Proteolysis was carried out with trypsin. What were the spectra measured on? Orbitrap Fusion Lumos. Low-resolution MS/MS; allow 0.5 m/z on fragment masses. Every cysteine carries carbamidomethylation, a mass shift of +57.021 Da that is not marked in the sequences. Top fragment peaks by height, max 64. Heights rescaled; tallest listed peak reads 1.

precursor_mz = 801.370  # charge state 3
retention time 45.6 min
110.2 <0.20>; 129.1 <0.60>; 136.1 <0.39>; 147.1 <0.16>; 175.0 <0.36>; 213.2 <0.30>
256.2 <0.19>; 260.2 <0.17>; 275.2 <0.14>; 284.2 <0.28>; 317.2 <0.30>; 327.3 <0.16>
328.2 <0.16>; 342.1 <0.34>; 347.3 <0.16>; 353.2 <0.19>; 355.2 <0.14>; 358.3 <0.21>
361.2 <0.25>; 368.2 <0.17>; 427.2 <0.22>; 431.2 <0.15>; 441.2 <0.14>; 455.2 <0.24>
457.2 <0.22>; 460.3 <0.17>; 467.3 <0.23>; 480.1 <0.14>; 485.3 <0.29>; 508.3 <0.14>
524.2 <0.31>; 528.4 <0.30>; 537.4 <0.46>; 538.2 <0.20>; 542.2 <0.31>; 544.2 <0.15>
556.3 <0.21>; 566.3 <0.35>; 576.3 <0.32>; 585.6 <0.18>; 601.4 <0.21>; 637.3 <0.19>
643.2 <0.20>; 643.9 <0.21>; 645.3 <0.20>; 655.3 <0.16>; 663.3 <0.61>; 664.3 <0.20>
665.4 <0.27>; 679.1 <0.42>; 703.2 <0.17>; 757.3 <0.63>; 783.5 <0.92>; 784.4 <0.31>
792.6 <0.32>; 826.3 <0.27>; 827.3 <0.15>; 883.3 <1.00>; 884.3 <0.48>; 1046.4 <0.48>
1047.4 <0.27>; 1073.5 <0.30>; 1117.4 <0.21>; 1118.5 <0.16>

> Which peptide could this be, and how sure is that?
KLEHHAQNDPDAYGYSGALCR - confident, 99%

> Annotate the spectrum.
110.2: H immonium; 136.1: Y immonium; 175.0: y1; 260.2: y4^2; 317.2: y2-18; 353.2: b3-18; 431.2: y3-17; 508.3: b4; 537.4: b9^2; 576.3: y5; 643.2: b11^2; 645.3: b5; 663.3: y6; 664.3: y6 isotope; 665.4: y12^2; 679.1: b12^2; 826.3: y7; 883.3: y8; 884.3: y8 isotope; 1046.4: y9; 1047.4: y9 isotope; 1073.5: b9; 1117.4: y10; 1118.5: y10 isotope

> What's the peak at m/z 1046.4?
m/z 1046.4 is labelled y9, which refers to the last 9 residues (YGYSGALCR), charge 1+.

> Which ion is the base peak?
Ion: y8. m/z: 883.3. Corresponds to the last 8 residues (GYSGALCR), charge 1+.